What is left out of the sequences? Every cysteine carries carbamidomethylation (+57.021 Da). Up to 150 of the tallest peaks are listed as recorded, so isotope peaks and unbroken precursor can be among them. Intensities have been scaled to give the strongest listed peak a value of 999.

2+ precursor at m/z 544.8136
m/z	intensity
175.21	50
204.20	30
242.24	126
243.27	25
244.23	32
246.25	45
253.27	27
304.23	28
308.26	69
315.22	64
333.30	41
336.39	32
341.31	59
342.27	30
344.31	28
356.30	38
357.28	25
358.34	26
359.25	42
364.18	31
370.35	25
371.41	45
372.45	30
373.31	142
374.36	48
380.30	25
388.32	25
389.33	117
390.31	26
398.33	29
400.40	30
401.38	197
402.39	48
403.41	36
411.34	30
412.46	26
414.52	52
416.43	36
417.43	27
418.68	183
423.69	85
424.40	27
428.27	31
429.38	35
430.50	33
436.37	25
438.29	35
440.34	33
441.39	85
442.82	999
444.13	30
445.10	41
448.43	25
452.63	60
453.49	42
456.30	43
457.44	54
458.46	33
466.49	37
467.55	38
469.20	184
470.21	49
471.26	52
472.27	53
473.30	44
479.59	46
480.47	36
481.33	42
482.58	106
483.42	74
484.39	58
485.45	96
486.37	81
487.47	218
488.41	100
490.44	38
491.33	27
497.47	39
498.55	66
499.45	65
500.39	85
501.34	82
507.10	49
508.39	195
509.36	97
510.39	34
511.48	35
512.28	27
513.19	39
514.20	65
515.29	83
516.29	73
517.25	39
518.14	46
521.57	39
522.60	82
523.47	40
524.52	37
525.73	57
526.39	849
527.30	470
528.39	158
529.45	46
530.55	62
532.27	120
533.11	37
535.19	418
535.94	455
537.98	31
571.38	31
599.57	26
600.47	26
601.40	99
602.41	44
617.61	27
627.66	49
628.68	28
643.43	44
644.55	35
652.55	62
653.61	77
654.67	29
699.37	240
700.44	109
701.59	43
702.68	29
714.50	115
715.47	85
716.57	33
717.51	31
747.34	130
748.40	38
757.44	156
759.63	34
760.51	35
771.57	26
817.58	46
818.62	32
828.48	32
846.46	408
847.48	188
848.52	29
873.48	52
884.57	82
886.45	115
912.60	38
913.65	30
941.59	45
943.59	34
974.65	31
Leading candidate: EIFPDIKAR
Confidence: toss-up, 45%
Close rivals: nothing close
Ion assignments:
  175.21 y1
  246.25 y2
  423.69 y7^2
  469.20 b4-H2O
  470.21 b4-H2O iso1
  487.47 y4
  535.94 parent-H2O^2
  699.37 y6
  700.44 y6 iso1
  846.46 y7
  847.48 y7 iso1

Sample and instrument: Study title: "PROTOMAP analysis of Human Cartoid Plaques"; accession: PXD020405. organism=Homo sapiens. Conditions of this sample: material: carotid atherosclerotic plaque tissue; clinical group: carotid atherosclerosis; method: SDS-PAGE in-gel tryptic digest, label-free LC-MS/MS; fraction: gel band 8. Proteins were digested with trypsin. The spectra were recorded with CID fragmentation. The fragment scans are low resolution (about ±0.5 m/z).